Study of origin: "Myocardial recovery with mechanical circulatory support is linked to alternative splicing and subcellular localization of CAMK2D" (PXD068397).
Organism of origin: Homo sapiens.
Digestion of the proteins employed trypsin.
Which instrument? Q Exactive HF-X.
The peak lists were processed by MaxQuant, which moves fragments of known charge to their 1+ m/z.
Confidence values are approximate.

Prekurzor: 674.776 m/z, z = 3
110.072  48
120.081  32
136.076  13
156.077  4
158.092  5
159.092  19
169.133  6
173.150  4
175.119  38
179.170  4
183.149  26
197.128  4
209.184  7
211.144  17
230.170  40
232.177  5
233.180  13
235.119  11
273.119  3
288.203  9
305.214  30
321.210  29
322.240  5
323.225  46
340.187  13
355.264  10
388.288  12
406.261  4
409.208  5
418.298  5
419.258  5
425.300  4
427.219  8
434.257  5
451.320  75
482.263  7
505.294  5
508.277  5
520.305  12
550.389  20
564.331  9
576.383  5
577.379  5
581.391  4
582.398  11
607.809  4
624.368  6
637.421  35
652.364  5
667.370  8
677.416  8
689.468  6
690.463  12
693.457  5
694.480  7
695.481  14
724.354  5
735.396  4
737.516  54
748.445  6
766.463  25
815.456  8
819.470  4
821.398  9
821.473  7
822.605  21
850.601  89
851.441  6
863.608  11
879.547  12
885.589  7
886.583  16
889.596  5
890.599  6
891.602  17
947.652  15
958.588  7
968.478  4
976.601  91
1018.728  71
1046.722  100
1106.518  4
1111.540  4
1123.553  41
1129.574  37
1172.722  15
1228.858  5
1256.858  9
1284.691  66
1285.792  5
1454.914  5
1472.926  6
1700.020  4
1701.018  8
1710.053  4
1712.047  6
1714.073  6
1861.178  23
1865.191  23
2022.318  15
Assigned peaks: 451.320 [y1], 550.389 [y2], 637.421 [y3], 766.463 [y4], 879.547 [y5], 976.601 [y6], 1172.722 [y8], 737.516 [b1], 850.601 [b2], 947.652 [b3], 1046.722 [b4], 1256.858 [b6], 693.457 [b7^2], 1472.926 [b8], 748.445 [y4-H2O], 958.588 [y6-H2O], 1454.914 [b8-H2O], 822.605 [a2], 1018.728 [a4], 1228.858 [a6], 2022.318 [parent], 340.187 [int(PLE)], 427.219 [int(PLES)], 305.214 [intact tag]
Putative peptide: (+304.21)-K(+304.21)LPVPLESVK(+304.21), almost certain
Mods: a TMTpro tag on the N-terminus, a TMTpro tag on K1 and a TMTpro tag on K10
Chemical formula: C76[13C]21H167N15[15N]6O23
Theoretical neutral mass: 2021.3070 Da
Intensity explained: 45%
Backbone bonds with an ion: 9 of 9
Neutral mass: 2021.306 Da
Order taken from the database: none